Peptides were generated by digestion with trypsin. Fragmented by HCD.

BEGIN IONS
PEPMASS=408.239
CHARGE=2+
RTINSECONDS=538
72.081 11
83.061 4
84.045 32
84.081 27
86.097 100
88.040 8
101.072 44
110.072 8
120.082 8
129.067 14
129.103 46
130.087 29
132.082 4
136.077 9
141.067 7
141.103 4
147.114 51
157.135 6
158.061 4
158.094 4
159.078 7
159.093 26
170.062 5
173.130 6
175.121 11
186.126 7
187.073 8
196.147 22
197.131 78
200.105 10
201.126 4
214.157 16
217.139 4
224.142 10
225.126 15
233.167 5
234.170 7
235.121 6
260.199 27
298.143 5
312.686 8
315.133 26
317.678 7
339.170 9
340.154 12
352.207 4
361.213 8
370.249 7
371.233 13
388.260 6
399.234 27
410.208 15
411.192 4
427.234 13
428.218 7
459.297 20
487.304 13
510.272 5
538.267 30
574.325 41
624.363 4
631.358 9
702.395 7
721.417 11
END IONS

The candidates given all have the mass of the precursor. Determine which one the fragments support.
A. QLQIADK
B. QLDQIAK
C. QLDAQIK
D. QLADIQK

QLDAQIK, labeled C.

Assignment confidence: 99%
Marked peaks:
  86.097 L/I immonium
  147.114 y1
  129.103 y1-H2O
  101.072 a1
  574.325 y5
  84.045 Q-NH3 immonium
  538.267 b5-H2O
  130.087 y1-NH3
  260.199 y2
  84.081 K-NH3 immonium
  399.234 p-H2O(2+)
  315.133 internal DAQ
  459.297 y4
  214.157 a2
  410.208 b4-H2O
  225.126 b2-NH3
  371.233 y3-NH3
  340.154 b3-NH3
  224.142 b2-H2O
  200.105 internal AQ
  339.170 b3-H2O
  88.040 D immonium
  187.073 internal DA
  159.078 internal DA-CO
  428.218 b4
  370.249 y3-H2O
  388.260 y3
  411.192 b4-NH3